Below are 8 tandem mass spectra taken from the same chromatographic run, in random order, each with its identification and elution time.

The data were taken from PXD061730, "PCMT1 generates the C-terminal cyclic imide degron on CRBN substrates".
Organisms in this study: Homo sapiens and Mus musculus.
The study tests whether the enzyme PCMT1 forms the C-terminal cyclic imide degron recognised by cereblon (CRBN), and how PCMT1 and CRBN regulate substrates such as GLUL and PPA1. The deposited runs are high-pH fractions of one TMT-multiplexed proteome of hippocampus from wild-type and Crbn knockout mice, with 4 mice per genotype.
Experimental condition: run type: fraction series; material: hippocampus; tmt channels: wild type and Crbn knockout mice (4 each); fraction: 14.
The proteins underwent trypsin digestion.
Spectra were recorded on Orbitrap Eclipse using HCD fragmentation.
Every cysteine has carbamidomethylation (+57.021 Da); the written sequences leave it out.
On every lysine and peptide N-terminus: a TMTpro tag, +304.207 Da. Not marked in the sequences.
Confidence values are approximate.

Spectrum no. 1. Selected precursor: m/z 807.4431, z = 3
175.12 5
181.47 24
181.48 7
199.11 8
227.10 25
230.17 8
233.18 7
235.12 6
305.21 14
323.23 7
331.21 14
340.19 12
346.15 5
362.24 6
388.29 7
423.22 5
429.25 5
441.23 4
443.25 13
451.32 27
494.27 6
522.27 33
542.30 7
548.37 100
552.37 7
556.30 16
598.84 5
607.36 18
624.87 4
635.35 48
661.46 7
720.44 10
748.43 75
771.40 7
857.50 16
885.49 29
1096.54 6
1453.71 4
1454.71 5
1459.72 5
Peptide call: GCILHPELTTDSMIPK
Confidence: 99%
Peak identities: 199.11: PE-CO internal, 227.10: PE internal, 235.12: HP internal, 305.21: cleaved tag, 340.19: PEL internal, 362.24: b1, 441.23: PELT internal, 443.25: b5++, 451.32: y1, 494.27: a2, 522.27: b2, 548.37: y2, 556.30: b7++, 607.36: a3, 635.35: b3, 661.46: y3, 720.44: a4, 748.43: b4, 771.40: b11++, 857.50: a5, 885.49: b5
Retention time: 122.6 min

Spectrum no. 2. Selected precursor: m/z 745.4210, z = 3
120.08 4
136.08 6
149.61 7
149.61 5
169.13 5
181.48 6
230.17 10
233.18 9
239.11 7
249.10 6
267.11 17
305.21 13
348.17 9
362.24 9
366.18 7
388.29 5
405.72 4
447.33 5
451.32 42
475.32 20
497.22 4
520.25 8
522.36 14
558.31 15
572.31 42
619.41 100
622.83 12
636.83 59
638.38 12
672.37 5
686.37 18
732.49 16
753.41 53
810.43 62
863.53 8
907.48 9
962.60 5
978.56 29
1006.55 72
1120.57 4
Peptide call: GLYDGPVHEVMLPAK
Confidence: 99%
Peak identities: 136.08: immonium Y, 239.11: HE-CO internal, 249.10: HE-H2O internal, 267.11: HE internal, 305.21: cleaved tag, 348.17: VHE-H2O internal, 362.24: b1, 366.18: VHE internal, 447.33: a2, 451.32: y1, 475.32: b2, 497.22: HEVM internal, 522.36: y2, 572.31: b8++, 619.41: y3, 636.83: b9++, 638.38: b3, 686.37: b10++, 732.49: y4, 753.41: b4, 810.43: b5, 863.53: y5, 907.48: b6, 962.60: y6, 978.56: a7, 1006.55: b7
Retention time: 120.8 min

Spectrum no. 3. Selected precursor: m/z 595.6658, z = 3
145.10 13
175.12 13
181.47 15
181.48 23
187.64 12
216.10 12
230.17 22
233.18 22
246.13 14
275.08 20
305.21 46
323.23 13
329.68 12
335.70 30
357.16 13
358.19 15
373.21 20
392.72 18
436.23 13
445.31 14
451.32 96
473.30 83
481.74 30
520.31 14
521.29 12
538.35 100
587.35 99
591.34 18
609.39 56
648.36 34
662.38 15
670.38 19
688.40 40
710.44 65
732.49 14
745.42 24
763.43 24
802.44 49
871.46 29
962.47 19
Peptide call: PANTNCLTASK
Confidence: 99%
Peak identities: 216.10: NT internal, 275.08: NC internal, 305.21: cleaved tag, 445.31: a2, 451.32: y1, 473.30: b2, 538.35: y2, 587.35: b3, 609.39: y3, 670.38: b4-H2O, 688.40: b4, 710.44: y4, 802.44: b5, 962.47: b6
Retention time: 81.2 min

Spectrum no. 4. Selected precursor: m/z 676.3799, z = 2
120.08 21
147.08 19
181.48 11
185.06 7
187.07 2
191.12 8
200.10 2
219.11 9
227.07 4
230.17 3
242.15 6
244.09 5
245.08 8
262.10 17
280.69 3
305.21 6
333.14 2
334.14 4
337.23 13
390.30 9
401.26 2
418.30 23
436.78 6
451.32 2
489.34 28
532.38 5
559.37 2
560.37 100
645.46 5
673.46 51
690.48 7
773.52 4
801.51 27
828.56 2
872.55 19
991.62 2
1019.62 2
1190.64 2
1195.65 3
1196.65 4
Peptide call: IAALQAFADQ
Confidence: 99%
Peak identities: 120.08: immonium F, 147.08: y1, 187.07: AD internal, 191.12: AF-CO internal, 200.10: QA internal, 219.11: AF internal, 242.15: LQ internal, 244.09: y2-H2O, 245.08: y2-NH3, 262.10: y2, 305.21: cleaved tag, 333.14: y3, 334.14: FAD internal, 390.30: a1, 418.30: b1, 489.34: b2, 532.38: a3, 560.37: b3, 645.46: a4, 673.46: b4, 773.52: a5, 801.51: b5, 872.55: b6, 991.62: a7, 1019.62: b7
Retention time: 129.7 min

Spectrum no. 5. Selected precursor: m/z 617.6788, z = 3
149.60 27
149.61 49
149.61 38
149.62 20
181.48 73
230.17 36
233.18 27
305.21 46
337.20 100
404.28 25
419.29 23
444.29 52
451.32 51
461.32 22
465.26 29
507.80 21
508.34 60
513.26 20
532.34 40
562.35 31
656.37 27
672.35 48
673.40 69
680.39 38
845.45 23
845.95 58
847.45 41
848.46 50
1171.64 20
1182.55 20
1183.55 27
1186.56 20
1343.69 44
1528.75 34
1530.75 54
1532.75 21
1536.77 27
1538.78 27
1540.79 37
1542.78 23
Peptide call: RPDQQLQ[Deamidated]GDGK
Confidence: 95%
Peak identities: 305.21: cleaved tag, 337.20: b3++, 451.32: y1, 461.32: b1, 465.26: b5++, 508.34: y2, 656.37: b3-NH3, 672.35: b9++, 673.40: b3, 680.39: y4, 1171.64: b7, 1343.69: b9
Retention time: 69.7 min

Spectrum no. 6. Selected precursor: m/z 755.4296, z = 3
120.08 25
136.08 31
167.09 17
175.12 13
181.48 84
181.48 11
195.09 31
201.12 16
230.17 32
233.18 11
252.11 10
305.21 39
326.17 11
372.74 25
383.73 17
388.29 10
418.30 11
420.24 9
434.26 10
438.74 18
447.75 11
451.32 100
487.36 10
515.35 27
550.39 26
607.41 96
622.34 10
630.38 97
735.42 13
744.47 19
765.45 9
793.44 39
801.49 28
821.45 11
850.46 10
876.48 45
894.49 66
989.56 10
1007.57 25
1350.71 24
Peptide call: PIDYTILDDIGHGVK
Confidence: 99%
Peak identities: 136.08: immonium Y, 167.09: GH-CO internal, 195.09: GH internal, 252.11: GHG internal, 305.21: cleaved tag, 372.74: y4++, 451.32: y1, 487.36: a2, 515.35: b2, 550.39: y2, 607.41: y3, 630.38: b3, 744.47: y4, 765.45: a4, 793.44: b4, 801.49: y5, 876.48: b5-H2O, 894.49: b5, 989.56: b6-H2O, 1007.57: b6, 1350.71: b9
Retention time: 152.8 min

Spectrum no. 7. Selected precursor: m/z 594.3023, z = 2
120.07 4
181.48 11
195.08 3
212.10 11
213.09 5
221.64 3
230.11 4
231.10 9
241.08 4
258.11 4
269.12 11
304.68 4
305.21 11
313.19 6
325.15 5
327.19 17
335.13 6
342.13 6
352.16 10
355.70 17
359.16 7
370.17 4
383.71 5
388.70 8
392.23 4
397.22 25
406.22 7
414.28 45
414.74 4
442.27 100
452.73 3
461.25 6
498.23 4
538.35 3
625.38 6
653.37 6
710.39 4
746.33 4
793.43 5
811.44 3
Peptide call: HPNGTQET
Confidence: 95%
Peak identities: 120.07: y1, 212.10: PN internal, 230.11: TQ internal, 231.10: y2-H2O, 258.11: QE internal, 269.12: PNG internal, 305.21: cleaved tag, 355.70: b4++, 359.16: y3-H2O, 370.17: PNGT internal, 397.22: b5-H2O++, 406.22: b5++, 414.28: a1, 442.27: b1, 461.25: b6-H2O++, 498.23: PNGTQ internal, 653.37: b3, 710.39: b4, 746.33: y7, 793.43: b5-H2O, 811.44: b5
Retention time: 29.7 min

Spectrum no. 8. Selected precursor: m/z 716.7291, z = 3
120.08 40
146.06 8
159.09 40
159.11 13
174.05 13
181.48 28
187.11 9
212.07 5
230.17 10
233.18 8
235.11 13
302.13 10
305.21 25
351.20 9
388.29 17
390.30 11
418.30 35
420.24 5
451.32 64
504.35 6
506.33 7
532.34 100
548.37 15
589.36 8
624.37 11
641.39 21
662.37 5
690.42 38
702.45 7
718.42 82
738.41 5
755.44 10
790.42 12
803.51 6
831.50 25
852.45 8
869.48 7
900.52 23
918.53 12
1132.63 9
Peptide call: LNWLSVDFNNW[Trp->Kynurenin]K
Confidence: 90%
Peak identities: 120.08: immonium F, 159.09: immonium W, 159.11: SV-CO internal, 187.11: SV internal, 302.13: SVD internal, 305.21: cleaved tag, 390.30: a1, 418.30: b1, 451.32: y1, 504.35: a2, 532.34: b2, 624.37: y2-NH3, 641.39: y2, 690.42: a3, 718.42: b3, 738.41: y3-NH3, 755.44: y3, 803.51: a4, 831.50: b4, 852.45: y4-NH3, 869.48: y4, 900.52: b5-H2O, 918.53: b5, 1132.63: b7
Retention time: 159.9 min